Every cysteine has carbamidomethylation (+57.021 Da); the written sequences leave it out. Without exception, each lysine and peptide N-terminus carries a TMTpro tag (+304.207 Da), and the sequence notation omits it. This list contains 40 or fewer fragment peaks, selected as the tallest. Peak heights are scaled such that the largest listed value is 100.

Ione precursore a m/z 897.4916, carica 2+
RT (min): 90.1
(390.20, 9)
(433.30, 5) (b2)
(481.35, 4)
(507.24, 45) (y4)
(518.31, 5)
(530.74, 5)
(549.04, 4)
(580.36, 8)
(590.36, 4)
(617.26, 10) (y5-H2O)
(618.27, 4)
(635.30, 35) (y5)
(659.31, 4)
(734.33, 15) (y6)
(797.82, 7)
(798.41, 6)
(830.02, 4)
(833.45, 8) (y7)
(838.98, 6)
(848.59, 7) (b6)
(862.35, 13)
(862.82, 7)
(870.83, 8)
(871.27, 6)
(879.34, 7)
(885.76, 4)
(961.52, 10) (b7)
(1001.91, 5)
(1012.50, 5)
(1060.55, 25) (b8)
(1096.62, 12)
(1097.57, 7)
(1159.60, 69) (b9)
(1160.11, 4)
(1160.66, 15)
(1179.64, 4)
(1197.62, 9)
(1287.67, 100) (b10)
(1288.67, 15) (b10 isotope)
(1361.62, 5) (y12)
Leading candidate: GAPGNFIVVQPYEV (confidence 99%)
Formula: C78[13C]7H129N17[15N]2O23
Monoisotopic mass: 1792.9684 Da
Precursor mass error: +0.1 ppm
Bond coverage: 6 of 13

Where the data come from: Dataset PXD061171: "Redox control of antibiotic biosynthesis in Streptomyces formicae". The sample was prepared from Streptomyces formicae. The protein sample was treated with trypsin for digestion. Acquisition: CID on Orbitrap Eclipse. Low-resolution MS/MS; allow 0.5 m/z on fragment masses.